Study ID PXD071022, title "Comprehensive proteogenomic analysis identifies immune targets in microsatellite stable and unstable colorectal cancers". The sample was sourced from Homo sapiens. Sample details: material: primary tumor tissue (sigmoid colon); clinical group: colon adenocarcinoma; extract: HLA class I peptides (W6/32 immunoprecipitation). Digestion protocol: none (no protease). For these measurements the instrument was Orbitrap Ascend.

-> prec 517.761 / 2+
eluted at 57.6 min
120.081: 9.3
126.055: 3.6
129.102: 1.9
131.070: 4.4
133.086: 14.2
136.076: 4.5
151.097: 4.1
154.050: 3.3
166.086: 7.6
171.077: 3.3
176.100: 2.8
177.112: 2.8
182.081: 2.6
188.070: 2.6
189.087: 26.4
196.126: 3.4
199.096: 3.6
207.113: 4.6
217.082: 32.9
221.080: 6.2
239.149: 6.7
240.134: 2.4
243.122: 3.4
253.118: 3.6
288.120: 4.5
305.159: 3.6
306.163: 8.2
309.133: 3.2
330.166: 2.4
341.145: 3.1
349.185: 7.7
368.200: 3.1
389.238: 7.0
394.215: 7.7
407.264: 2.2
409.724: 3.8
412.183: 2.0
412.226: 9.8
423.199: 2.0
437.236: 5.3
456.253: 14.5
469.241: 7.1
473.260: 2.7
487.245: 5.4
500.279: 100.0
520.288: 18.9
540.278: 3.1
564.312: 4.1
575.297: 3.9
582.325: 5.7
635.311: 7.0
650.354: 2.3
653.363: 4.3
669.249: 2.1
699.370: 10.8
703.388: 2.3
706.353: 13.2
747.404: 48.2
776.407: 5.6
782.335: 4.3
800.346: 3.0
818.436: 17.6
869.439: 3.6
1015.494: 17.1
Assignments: 120.081 (F immonium); 166.086 (y1); 189.087 (a2); 217.082 (b2); 288.120 (b3); 341.145 (internal PNE); 407.264 (y3); 409.724 (y7++); 412.183 (internal EAPN); 469.241 (internal PNEK); 582.325 (internal PNEKL); 650.354 (y5); 747.404 (y6); 818.436 (y7); 869.439 (b8)
Possible peptides:
  SEAPNEKLF: 0.99
PTMs: none
Share of listed intensity explained: 33%
From protein: Ribosome biogenesis protein NOP53 (NOP53, Q9NZM5)
Order not shown by the fragments: S1-E2, N5-E6, K7-L8